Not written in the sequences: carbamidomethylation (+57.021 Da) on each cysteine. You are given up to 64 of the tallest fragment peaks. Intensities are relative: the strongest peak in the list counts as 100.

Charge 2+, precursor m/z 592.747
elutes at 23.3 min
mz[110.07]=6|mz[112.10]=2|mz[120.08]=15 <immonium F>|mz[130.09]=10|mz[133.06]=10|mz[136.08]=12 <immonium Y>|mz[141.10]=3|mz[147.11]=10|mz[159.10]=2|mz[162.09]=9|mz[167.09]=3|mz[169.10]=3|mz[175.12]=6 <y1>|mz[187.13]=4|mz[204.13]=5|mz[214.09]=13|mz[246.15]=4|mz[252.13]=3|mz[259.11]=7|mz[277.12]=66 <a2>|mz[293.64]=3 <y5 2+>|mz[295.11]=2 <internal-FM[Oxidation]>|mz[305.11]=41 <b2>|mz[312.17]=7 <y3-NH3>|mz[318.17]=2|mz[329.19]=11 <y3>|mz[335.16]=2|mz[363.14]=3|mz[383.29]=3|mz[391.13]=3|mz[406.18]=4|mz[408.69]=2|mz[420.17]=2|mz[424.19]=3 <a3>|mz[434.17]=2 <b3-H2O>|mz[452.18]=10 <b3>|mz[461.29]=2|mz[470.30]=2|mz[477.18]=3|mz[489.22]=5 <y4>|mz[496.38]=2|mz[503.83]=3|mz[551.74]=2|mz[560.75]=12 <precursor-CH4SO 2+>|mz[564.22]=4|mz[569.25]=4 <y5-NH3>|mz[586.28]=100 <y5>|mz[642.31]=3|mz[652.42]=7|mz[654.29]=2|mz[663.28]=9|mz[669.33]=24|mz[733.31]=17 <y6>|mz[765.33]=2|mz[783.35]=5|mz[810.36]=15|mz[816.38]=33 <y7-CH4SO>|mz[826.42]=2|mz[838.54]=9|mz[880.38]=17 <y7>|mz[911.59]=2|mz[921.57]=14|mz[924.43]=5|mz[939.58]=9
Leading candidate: [Delta:H(2)C(2)]-DYFM[Oxidation]PCPGR (good, 85%)
Calculated monoisotopic mass: 1183.4791 Da
Share of listed intensity explained: 61%
Bonds covered: 6 of 8
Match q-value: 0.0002
Protein match: Hemopexin (HPX, P02790)
Position in protein: 226-234
Neutral mass: 1183.479 Da
Residues whose order the peaks leave open: D1-Y2, P7-G8

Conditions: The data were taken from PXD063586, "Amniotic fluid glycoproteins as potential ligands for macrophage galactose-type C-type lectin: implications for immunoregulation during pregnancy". Sample from Homo sapiens. Sample conditions: material: amniotic fluid. Enzymatic digestion was performed using trypsin. MS/MS acquired on Orbitrap Exploris 480.